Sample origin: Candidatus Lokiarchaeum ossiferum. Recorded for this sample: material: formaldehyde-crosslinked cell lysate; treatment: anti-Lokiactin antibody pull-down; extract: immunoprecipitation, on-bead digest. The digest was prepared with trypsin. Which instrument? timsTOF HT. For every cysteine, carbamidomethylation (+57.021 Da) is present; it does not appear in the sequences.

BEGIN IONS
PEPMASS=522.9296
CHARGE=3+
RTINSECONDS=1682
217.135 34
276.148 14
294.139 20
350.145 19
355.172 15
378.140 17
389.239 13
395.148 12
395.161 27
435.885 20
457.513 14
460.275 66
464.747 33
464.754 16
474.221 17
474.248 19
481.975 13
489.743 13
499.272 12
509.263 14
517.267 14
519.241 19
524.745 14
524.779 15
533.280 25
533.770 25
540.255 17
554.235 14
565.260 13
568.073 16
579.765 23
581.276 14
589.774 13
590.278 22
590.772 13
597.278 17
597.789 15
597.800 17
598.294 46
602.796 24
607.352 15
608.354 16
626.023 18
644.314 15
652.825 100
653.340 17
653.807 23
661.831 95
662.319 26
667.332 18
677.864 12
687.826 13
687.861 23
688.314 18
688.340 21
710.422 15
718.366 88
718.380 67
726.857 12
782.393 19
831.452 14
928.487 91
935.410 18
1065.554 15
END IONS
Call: MIQEHPSHFALEK
Chance of being right: 99%
Other possibilities: none in contention
PTMs: none | Molecular formula: C70H107N19O20S | Theoretical neutral mass: 1565.7660 Da | Mass error: +0.6 ppm | Backbone bonds with an ion: 9 of 12 | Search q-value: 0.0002 | Observed mass: 1565.767 Da | Residues whose order the peaks leave open: S7-H8, L11-K13
Annotation:
m/z 389.239: y3 +LEK
m/z 460.275: y4 +A
m/z 607.352: y5 +F
m/z 831.452: y7 +SH
m/z 928.487: y8 +P
m/z 464.747: y8^2
m/z 1065.554: y9 +H
m/z 533.280: y9^2
m/z 597.800: y10^2 +E
m/z 661.831: y11^2 +Q
m/z 718.366: y12^2 +I
m/z 589.774: b10^2
m/z 652.825: y11-H2O^2
m/z 217.135: a2
m/z 540.255: int PSHFA
m/z 653.340: int PSHFAL